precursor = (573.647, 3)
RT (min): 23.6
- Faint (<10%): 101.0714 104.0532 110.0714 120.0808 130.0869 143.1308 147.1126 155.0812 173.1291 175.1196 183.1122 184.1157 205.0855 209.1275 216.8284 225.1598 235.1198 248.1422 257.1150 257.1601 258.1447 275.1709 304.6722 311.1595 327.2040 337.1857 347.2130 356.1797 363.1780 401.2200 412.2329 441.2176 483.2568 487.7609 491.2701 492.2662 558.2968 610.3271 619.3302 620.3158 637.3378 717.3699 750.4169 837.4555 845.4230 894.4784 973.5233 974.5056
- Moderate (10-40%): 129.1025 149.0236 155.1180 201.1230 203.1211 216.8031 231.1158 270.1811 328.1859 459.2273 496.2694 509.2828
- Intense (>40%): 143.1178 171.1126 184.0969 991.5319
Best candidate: GLVMVK[Succinyl]PGSIQPHQK
Match confidence: confident
Modified residues: succinylation on K6 | Chemical formula: C76H127N21O22S | Calculated mass: 1717.9185 Da | Neutral mass: 1717.919 Da | Residues whose order the peaks leave open: G1-L2, S9-I10
Peaks accounted for:
imm(Q): 101.0714
imm(M): 104.0532
imm(H): 110.0714
y(1)-H2O: 129.1025
y(1)-NH3: 130.0869
a(2): 143.1178
y(1): 147.1126
int PG: 155.0812
b(2): 171.1126
int SI-CO: 173.1291
int SI-H2O: 183.1122
int SI: 201.1230
int VM-CO: 203.1211
int VM: 231.1158
int PH: 235.1198
y(2)-H2O: 257.1601
y(2)-NH3: 258.1447
b(3): 270.1811
y(2): 275.1709
int VK[Succinyl]: 328.1859
int QPH: 363.1780
b(4): 401.2200
y(3): 412.2329
int MVK[Succinyl]: 459.2273
int PGSIQ: 483.2568
y(9)-NH3^2+: 487.7609
y(4)-H2O: 491.2701
y(9)^2+: 496.2694
y(4): 509.2828
int VMVK[Succinyl]: 558.2968
y(10)^2+: 610.3271
y(5)-NH3: 620.3158
y(5): 637.3378
y(7): 837.4555
y(8): 894.4784
y(9)-H2O: 973.5233
y(9)-NH3: 974.5056
y(9): 991.5319

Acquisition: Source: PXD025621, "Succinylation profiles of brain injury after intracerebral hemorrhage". Taxon: Mus musculus. Experimental condition: strain: C57BL/6; material: brain tissue; treatment: sham (saline injection); time: 3 days after surgery; extract: succinyllysine-enriched peptides. The enzyme used for digestion was trypsin. The fragmentation method was HCD, and the measurements were made on Q Exactive HF.